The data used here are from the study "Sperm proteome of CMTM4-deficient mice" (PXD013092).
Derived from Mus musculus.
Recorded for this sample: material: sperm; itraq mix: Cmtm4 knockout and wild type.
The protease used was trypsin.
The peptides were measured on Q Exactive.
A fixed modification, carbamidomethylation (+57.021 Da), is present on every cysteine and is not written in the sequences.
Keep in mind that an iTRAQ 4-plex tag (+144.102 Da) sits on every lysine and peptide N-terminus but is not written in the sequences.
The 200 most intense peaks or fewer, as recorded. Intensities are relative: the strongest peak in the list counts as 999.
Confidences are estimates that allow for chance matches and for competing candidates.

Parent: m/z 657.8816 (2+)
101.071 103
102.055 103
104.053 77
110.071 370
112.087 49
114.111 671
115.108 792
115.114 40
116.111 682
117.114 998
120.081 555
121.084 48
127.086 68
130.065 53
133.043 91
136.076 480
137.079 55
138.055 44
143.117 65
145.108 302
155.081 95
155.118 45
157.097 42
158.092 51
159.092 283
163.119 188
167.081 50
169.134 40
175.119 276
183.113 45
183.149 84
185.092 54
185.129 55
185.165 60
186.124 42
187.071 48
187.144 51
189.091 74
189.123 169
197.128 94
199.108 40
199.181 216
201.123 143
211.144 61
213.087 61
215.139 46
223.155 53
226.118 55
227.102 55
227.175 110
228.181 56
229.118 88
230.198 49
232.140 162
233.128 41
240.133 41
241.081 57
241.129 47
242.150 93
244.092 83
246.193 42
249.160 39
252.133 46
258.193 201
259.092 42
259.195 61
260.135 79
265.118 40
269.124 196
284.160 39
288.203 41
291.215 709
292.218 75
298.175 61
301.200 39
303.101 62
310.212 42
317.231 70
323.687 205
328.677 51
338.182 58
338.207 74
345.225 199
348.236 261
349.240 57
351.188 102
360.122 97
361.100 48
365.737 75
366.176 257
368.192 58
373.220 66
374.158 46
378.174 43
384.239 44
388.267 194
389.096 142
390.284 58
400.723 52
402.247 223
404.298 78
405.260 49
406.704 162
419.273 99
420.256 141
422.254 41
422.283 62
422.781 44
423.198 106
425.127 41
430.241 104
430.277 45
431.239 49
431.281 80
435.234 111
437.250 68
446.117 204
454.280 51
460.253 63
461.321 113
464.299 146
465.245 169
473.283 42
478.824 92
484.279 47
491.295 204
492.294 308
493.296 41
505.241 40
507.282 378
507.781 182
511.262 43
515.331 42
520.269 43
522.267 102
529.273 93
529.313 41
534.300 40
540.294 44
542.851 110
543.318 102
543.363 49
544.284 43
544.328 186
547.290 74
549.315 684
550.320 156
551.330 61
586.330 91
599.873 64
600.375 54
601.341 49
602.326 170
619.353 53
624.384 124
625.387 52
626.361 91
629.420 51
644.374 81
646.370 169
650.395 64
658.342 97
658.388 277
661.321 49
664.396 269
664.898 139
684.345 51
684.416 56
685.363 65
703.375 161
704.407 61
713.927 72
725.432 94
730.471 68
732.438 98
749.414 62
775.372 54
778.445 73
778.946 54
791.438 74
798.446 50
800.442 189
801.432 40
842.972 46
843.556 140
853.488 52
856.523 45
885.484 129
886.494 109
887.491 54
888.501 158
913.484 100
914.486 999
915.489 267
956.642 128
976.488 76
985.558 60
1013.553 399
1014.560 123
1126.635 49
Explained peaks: 114.11 (reporter ion); 115.11 (reporter ion); 115.11 (reporter ion); 116.11 (reporter ion); 117.11 (reporter ion); 120.08 (Imm-F); 121.08 (Imm-F M+1); 145.11 (cleaved tag); 189.12 (y2); 232.14 (b1); 252.13 (GPP internal); 269.12 (PGN internal); 317.23 (a2); 345.23 (b2); 366.18 (PPGN internal); 368.19 (PGNV internal); 464.30 (a3); 465.25 (PPGNV internal); 492.29 (b3); 493.30 (b3 M+1); 549.32 (b4); 550.32 (b4 M+1); 646.37 (b5); 749.41 (y8-NH3); 800.44 (b7); 886.49 (a8); 887.49 (a8 M+1); 914.49 (b8); 915.49 (b8 M+1); 985.56 (a9); 1013.55 (b9); 1014.56 (b9 M+1); 1126.64 (b10)
Best match: SLFGPPGNVLLG, 99%
Chemical formula: C59[13C]3H99N14[15N]O16 | Precursor error: +1.6 ppm | Intensity explained: 37% | Bond coverage: 9 of 11 | Peptide ends: one end was not made by the enzyme | Residues the ladder does not order: P6-G7, L11-G12